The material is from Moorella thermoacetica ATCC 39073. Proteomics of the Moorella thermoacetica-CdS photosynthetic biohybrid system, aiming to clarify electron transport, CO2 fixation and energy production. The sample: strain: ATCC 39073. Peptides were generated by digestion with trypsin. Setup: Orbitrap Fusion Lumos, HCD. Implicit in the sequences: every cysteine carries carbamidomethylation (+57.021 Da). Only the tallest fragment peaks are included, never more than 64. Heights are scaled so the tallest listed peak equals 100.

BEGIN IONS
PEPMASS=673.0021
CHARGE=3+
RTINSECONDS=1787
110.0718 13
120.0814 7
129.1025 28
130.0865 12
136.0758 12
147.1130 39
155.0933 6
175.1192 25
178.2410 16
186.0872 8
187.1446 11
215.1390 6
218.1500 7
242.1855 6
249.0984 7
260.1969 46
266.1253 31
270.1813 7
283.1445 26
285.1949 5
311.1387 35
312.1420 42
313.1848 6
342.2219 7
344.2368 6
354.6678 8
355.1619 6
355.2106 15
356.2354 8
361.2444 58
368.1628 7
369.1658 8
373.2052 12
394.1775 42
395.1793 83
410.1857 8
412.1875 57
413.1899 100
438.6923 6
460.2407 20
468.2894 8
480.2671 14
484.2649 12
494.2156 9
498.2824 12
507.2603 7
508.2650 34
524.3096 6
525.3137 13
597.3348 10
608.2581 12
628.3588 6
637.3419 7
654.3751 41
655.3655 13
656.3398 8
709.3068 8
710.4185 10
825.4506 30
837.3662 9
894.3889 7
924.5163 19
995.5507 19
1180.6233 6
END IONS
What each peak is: y1 +K = 147.1130; y2 +A = 218.1500; y3 +H = 355.2106; y4 +I = 468.2894; y5 +E = 597.3348; y6 +I = 710.4185; y7 +D = 825.4506; y8 +V = 924.5163; y9 +A = 995.5507; y9(2+) = 498.2824; y11 +GQ = 1180.6233; b2 +HQ = 266.1253; b4 +PM = 494.2156; b6 +GG = 608.2581; b7 +T = 709.3068; b7(2+) = 355.1619; b8 +Q = 837.3662; b9 +G = 894.3889; y1-18 = 129.1025; y1-17 = 130.0865; b2-17 = 249.0984; b8-18(2+) = 410.1857; b9-18(2+) = 438.6923; immonium H = 110.0718
Match: HQPMGGTQGQAVDIEIHAK
Confidence: secure, 99%
Theoretical neutral mass: 2015.9847 Da
Mass error: -0.1 ppm
Order not fixed by the main ion series: H1-Q2, P3-M4